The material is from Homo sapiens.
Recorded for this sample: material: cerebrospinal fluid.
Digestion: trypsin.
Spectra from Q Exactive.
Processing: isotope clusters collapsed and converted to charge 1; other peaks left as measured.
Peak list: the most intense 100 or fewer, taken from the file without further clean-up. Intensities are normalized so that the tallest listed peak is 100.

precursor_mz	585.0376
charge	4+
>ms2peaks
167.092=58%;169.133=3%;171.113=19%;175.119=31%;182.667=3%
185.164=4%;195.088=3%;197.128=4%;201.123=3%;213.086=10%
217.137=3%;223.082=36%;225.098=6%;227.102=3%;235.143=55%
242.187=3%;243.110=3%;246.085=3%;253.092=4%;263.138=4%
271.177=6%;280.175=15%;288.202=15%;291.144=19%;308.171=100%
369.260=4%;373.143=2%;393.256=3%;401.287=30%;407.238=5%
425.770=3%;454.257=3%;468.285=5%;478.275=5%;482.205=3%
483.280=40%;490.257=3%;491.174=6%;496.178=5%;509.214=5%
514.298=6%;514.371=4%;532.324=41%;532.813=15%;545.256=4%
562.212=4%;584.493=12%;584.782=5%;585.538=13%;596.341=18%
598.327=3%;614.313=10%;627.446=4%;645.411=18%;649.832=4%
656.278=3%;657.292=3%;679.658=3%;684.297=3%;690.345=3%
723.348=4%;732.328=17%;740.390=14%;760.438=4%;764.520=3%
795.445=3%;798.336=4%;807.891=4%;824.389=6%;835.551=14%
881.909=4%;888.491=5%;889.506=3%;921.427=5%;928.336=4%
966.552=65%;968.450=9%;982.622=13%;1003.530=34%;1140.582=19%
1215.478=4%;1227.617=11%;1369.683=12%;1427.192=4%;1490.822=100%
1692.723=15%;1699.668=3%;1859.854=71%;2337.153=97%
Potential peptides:
#1 AVIH(cam)PDYDAASHDQDIMLLR [0.55]
#2 (cam)-AVIHPDYDAASHDQDIMLLR [0.15]
Observed mass: 2336.121 Da
Explained peaks for the leading candidate: {"1859.854": "y16", "532.324": "y4", "1003.530": "y8", "175.119": "y1", "401.287": "y3", "171.113": "b2", "1140.582": "y9", "645.411": "y5", "288.202": "y2", "1692.723": "b15", "1369.683": "y12", "1227.617": "y10", "614.313": "y10++", "968.450": "b8", "271.177": "y2-NH3", "491.174": "internal PDYD", "824.389": "y14++", "921.427": "y16-H2O++", "478.275": "b4", "888.491": "y7", "496.178": "internal HDQD", "407.238": "internal VIH(cam)", "760.438": "y6", "649.832": "y11++", "881.909": "y15++", "562.212": "internal PDYDA", "690.345": "b6"}